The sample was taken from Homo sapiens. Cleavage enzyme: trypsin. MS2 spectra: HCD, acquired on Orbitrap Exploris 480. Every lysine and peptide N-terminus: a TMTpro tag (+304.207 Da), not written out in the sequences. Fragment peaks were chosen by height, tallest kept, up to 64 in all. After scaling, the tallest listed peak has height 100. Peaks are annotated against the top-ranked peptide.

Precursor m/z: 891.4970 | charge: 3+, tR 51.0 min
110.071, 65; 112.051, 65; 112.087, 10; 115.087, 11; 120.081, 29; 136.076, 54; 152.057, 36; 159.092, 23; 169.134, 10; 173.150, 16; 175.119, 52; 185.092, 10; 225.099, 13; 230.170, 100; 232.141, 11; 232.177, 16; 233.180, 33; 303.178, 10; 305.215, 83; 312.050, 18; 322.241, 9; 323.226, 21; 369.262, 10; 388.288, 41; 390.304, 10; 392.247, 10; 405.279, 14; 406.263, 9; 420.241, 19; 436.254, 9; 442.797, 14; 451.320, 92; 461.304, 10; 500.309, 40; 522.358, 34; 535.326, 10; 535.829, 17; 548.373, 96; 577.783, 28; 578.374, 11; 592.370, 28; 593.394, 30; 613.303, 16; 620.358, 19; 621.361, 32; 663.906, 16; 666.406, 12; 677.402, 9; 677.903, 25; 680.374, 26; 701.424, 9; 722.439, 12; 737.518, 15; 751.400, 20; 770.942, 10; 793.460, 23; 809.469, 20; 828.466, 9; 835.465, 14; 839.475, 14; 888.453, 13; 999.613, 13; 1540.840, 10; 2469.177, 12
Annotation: 451.32: y1, 305.22: tag ion, 136.08: imm Y, 500.31: b3^2, 522.36: y2, 593.39: y3, 120.08: imm F, 592.37: b5^2, 809.47: y5, 535.83: b4^2, 737.52: b1, 442.80: b2^2, 999.61: b3, 722.44: y4, 369.26: b1^2, 701.42: b7^2
Shortlist:
1. KFN[Deamidated]ALFAQGNYSEAAK (prob. 99%)
Modifications: deamidation on N3
Formula: C104[13C]21H193N23[15N]6O34
Matched intensity: 32%
Taxon: Homo sapiens
Neutral mass: 2671.469 Da